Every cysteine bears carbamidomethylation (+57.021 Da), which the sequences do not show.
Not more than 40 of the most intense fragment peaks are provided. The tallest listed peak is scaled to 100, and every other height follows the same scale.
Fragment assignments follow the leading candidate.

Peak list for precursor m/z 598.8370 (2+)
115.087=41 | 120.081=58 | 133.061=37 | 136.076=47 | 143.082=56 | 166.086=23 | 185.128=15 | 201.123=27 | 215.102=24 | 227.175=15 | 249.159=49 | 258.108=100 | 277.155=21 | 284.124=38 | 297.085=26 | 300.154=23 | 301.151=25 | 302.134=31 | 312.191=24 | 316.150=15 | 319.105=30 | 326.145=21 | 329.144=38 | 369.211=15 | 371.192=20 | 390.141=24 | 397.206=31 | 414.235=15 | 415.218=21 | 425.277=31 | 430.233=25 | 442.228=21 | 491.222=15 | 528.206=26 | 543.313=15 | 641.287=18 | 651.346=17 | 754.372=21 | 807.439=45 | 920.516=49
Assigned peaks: 120.081: Imm-F; 249.159: a2; 920.516: y8; 136.076: Imm-Y; 807.439: y7; 277.155: b2; 651.346: y5; 316.150: VTD internal
Ranking:
- YLLGVTDLFR (good)
Formula: C57H89N13O15 | Error: -0.6 ppm | Cleavages seen: 3 of 9 | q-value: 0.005 | Residues the ladder does not order: Y1-L2, G4-V5, T6-R10

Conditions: Digestion enzyme: trypsin. Fragmentation was done with HCD.